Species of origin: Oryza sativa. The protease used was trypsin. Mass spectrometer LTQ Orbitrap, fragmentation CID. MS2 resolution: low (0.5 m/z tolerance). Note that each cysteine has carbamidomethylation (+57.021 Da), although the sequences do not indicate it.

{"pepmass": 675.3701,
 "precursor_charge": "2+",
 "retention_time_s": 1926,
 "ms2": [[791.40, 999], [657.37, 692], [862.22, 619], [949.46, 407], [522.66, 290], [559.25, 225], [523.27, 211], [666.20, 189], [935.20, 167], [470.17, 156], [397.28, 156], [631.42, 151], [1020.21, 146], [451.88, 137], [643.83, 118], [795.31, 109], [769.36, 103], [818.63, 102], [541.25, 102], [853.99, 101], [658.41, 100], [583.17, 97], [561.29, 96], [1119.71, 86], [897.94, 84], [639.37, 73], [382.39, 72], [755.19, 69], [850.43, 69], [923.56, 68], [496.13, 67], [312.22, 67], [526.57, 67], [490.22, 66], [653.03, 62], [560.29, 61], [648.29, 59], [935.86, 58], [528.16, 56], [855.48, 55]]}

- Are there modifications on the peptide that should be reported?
  Modifications to report: none.

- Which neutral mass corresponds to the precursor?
  M = (m/z − 1.00728) × 2 = 1348.726 Da.

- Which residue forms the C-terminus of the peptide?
  K, that is, lysine.

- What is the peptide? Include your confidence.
  ETVASAPVVVYSK (prob. 0.99)

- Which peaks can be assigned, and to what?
  - y3, 397.28
- y4, 496.13
- y7, 791.40
- y8, 862.22
- y9, 949.46
- y11, 1119.71
- b6, 559.25
- b8, 755.19
- b3-18, 312.22
- b5-18, 470.17
- b6-18, 541.25
- p-18^2, 666.20

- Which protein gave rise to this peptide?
  Glutaredoxin-C6 (GRXC6, P55142), residues 8 to 20.